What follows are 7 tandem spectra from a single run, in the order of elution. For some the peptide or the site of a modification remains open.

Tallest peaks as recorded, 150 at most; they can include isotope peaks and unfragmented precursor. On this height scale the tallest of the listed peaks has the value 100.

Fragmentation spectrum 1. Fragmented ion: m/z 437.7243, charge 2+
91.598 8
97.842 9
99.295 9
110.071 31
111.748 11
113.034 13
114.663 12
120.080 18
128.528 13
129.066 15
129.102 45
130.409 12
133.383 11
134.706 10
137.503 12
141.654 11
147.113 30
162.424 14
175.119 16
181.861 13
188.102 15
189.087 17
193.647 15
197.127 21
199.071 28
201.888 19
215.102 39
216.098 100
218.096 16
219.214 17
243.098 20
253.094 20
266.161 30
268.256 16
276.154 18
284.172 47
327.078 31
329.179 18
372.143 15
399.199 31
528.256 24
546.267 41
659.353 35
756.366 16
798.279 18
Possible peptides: {"TNIFDHK": 0.99}
Fragment matches:
110.071	imm H
120.080	imm F
129.102	y1-H2O
147.113	y1
188.102	a2
199.071	b2-NH3
216.098	b2
253.094	int DH
266.161	y2-H2O
284.172	y2
329.179	b3
399.199	y3
528.256	y4-H2O
546.267	y4
659.353	y5
756.366	y6-NH3

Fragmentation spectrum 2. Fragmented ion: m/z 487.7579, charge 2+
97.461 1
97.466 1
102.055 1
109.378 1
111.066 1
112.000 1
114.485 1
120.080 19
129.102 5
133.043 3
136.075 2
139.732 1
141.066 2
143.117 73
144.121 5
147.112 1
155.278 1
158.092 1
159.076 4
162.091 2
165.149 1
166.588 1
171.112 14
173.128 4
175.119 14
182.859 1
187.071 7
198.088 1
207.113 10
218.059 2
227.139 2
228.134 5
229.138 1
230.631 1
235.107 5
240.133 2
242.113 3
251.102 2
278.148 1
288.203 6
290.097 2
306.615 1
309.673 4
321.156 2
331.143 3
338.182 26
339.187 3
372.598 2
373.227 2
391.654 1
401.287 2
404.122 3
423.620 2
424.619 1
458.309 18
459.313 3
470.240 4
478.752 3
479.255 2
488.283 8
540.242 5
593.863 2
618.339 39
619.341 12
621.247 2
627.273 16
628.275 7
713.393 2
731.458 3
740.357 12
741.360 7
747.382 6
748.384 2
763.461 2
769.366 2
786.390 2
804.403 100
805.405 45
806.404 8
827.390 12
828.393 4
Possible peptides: {"GIGEC(cam)GILR": 0.99}
Fragment matches:
102.055	imm E
133.043	imm C(cam)
143.117	a2
144.121	a2 M+1
158.092	y1-NH3
159.076	int GE-CO
171.112	b2
175.119	y1
187.071	int GE
218.059	int C(cam)G
228.134	b3
229.138	b3 M+1
288.203	y2
309.673	y5²⁺
331.143	int C(cam)GI
401.287	y3
404.122	int GEC(cam)G
458.309	y4
459.313	y4 M+1
478.752	precursor-H2O²⁺
479.255	precursor-H2O²⁺ M+1
618.339	y5
619.341	y5 M+1
747.382	y6
748.384	y6 M+1
786.390	y7-H2O
804.403	y7
805.405	y7 M+1
806.404	y7 M+2

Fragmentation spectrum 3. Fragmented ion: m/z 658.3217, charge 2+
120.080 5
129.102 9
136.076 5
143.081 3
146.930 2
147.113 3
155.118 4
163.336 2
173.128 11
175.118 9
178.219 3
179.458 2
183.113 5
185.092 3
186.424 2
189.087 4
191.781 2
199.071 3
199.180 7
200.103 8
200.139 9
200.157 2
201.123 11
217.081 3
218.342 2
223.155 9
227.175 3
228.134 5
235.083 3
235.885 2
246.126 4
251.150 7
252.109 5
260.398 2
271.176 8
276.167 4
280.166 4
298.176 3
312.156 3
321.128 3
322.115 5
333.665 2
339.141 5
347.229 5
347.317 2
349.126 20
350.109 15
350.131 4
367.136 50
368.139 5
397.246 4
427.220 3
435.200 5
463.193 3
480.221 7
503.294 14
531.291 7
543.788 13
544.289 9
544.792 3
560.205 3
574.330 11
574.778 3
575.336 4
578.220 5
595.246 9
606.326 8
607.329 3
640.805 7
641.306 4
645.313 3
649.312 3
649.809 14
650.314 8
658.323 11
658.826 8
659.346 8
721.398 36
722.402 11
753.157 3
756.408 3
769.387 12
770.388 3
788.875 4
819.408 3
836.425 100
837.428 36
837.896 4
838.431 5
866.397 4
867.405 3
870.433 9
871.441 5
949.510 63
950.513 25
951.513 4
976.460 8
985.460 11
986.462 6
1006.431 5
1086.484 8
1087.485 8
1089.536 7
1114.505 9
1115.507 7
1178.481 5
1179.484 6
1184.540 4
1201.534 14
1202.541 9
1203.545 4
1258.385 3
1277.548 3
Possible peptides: {"DNHIDFAGGITR": 0.99}
Fragment matches:
120.080	imm F
175.118	y1
223.155	int HI-CO
228.134	int GGI
251.150	int HI
252.109	int NH
276.167	y2
339.141	a3
349.126	b3-H2O
350.109	b3-NH3
350.131	b3-H2O M+1
367.136	b3
368.139	b3 M+1
463.193	b4-NH3
480.221	b4
503.294	y5
543.788	y10²⁺
544.289	y10²⁺ M+1
544.792	y10²⁺ M+2
574.330	y6
575.336	y6 M+1
578.220	b5-NH3
595.246	b5
649.312	precursor-H2O²⁺
649.809	precursor-NH3²⁺
650.314	precursor-NH3²⁺ M+1
658.323	precursor²⁺
658.826	precursor²⁺ M+1
721.398	y7
722.402	y7 M+1
836.425	y8
837.428	y8 M+1
838.431	y8 M+2
949.510	y9
950.513	y9 M+1
951.513	y9 M+2
Apparently also in the isolation window: AAGVPSIVVGDHNYGEGSSR (3+), giving b2 143.081, b3 200.103, y9 1006.431, y11 1178.481, y12 1277.548

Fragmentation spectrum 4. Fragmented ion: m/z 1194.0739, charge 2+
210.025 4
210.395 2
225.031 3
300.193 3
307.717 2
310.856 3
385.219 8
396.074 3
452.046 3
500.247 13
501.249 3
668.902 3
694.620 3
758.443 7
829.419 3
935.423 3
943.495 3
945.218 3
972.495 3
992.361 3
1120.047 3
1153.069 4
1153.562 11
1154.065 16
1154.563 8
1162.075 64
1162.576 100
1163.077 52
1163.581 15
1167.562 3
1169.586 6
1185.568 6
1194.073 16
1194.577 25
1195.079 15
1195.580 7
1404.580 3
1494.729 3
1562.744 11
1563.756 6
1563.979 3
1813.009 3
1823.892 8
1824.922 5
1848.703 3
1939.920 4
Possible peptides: {"RIDDVMVGNAM(ox)PEAEQGLNVGR": 0.55}
Fragment matches:
385.219	b3
500.247	b4
501.249	b4 M+1
829.419	b7
943.495	y9
1154.563	b11-CH4SO
1162.075	precursor-CH4SO²⁺
1162.576	precursor-CH4SO²⁺ M+1
1163.077	precursor-CH4SO²⁺ M+2
1163.581	precursor-CH4SO²⁺ M+3
1169.586	y11
1185.568	precursor-NH3²⁺
1194.073	precursor²⁺
1194.577	precursor²⁺ M+1
1195.079	precursor²⁺ M+2
1195.580	precursor²⁺ M+3
1494.729	y15-CH4SO

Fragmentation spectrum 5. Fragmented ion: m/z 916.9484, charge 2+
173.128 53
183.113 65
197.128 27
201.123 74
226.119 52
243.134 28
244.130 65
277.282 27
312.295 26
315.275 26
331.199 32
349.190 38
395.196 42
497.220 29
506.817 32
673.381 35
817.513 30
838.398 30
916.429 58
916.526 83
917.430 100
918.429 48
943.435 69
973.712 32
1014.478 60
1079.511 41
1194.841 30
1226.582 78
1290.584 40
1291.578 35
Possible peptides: {"VTVDKFEASAGWFM(ox)TK": 0.90}
Fragment matches:
173.128	a2
183.113	b2-H2O
201.123	b2
244.130	int DK
331.199	y3-CH4SO
395.196	y3
838.398	y7-H2O
943.435	y8
1014.478	y9
1079.511	y10-CH4SO
1226.582	y11-CH4SO
1290.584	y11
1291.578	y11 M+1

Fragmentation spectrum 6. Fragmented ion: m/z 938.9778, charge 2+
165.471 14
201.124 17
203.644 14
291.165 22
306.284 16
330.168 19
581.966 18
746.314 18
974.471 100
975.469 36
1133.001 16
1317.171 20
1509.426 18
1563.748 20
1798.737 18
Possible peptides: {"ISISELM(ox)LPSHTNFSGK": 0.90}
Fragment matches:
201.124	b2
291.165	y3
330.168	int ISE
974.471	y9
975.469	y9 M+1
1563.748	y14

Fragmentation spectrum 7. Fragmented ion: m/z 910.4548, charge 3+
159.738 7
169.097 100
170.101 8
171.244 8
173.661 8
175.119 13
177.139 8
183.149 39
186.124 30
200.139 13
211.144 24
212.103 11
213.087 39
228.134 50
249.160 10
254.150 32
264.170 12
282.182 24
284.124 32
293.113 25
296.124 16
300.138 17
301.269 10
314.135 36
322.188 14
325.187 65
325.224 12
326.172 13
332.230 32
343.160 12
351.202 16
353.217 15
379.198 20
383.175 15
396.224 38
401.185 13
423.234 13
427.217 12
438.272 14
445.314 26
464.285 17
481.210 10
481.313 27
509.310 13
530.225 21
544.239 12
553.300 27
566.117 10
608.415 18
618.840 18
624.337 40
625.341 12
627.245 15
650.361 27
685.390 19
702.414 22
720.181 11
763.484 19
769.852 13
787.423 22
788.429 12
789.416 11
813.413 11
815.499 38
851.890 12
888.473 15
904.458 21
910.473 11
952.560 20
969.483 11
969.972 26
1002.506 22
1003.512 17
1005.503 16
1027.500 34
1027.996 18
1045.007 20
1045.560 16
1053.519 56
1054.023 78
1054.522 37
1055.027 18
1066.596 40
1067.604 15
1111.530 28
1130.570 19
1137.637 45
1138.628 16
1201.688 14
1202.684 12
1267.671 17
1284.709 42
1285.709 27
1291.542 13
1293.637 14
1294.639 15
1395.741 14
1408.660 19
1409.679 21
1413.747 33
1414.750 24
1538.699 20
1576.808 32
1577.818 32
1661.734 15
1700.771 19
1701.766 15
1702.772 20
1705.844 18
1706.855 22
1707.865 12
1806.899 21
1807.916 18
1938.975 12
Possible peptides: {"APLNLDPAMTEYEFANHIQELGKK": 0.99}
Fragment matches:
169.097	b2
170.101	b2 M+1
264.170	b3-H2O
282.182	b3
284.124	int DPA
300.138	int PAM
325.187	int PLN
332.230	y3
343.160	int NLD
379.198	b4-NH3
396.224	b4
401.185	int PAMT
438.272	int PLNL
445.314	y4
481.313	a5
509.310	b5
530.225	int PAMTE
553.300	int PLNLD
624.337	b6
625.341	b6 M+1
685.390	y6-NH3
702.414	y6
815.499	y7
904.458	precursor-H2O³⁺
952.560	y8
969.483	y16²⁺
1045.007	y18-NH3²⁺
1053.519	y18²⁺
1054.023	y18²⁺ M+1
1054.522	y18²⁺ M+2
1055.027	y18²⁺ M+3
1066.596	y9
1067.604	y9 M+1
1137.637	y10
1267.671	y11-NH3
1284.709	y11
1285.709	y11 M+1
1395.741	y12-H2O
1413.747	y12
1414.750	y12 M+1
1576.808	y13
1577.818	y13 M+1
1705.844	y14
1706.855	y14 M+1
1707.865	y14 M+2
1806.899	y15
1807.916	y15 M+1
Apparently also in the isolation window: LPDTFTPGVVYEDYQNTHNITFR (3+), giving y1 175.119, b2 211.144, y2 322.188, b3 326.172, y3 423.234, b4 427.217, y5 650.361, y6 787.423, y7 888.473, y8 1002.506, y9 1130.570, y10 1293.637, y11 1408.660, y13 1700.771

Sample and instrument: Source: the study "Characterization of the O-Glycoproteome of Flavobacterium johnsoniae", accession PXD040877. In terms of species, the sample is from Flavobacterium johnsoniae UW101. Sample details: strain: UW101; extract: SDS-PAGE gel bands, trypsin digest. Enzyme: trypsin. The instrument was Orbitrap Fusion Lumos.